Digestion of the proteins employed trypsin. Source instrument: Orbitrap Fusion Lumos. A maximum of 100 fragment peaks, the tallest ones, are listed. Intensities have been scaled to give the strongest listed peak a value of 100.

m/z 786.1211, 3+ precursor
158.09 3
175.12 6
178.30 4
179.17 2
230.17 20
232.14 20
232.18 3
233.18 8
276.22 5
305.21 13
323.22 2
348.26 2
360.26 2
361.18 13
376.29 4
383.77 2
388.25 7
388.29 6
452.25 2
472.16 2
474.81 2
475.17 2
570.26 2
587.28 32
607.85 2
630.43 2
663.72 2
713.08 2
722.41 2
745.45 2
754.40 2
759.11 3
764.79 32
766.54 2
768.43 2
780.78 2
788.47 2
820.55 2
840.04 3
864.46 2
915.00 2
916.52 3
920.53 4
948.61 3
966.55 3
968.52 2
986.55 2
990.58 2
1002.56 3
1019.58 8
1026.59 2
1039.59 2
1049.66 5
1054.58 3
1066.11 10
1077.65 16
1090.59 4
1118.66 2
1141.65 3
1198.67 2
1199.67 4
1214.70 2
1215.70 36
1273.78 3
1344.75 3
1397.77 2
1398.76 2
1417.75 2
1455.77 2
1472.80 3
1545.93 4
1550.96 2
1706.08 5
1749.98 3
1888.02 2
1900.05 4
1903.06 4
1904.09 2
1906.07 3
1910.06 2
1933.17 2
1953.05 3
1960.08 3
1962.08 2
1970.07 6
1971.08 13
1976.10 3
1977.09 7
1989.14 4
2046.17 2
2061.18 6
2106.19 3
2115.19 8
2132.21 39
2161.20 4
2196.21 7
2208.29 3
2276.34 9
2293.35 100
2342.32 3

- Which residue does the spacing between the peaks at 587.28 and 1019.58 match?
  The spacing of 432.30 matches lysine (K) with a TMTpro tag, whose residue mass is 432.30.

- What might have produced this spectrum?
  [TMTpro]-M[Oxidation]K[TMTpro]QEPVK[TMTpro]PEEGR - confident

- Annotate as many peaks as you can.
  175.12 [y1] | 232.14 [y2] | 361.18 [y3] | 587.28 [y5] | 1019.58 [y6] | 1118.66 [y7] | 1215.70 [y8] | 1344.75 [y9] | 1472.80 [y10] | 452.25 [b1] | 1141.65 [b4] | 158.09 [y1-NH3] | 570.26 [y5-NH3] | 1002.56 [y6-NH3] | 1198.67 [y8-NH3] | 1455.77 [y10-NH3] | 820.55 [b2-CH4SO] | 948.61 [b3-CH4SO] | 1077.65 [b4-CH4SO] | 1273.78 [b6-CH4SO] | 1706.08 [b7-CH4SO] | 764.79 [precursor-CH4SO(3+)] | 305.21 [tag ion]

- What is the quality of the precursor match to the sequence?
  The error is +0.5 ppm relative to the theoretical m/z of 786.1207.

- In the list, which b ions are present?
  b1 and b4.

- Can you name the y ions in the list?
  y1, y2, y3, y5, y6, y7, y8, y9 and y10.

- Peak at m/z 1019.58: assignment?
  At m/z 1019.58 the ion is y6, which denotes the last 6 residues (KPEEGR), charge 1+.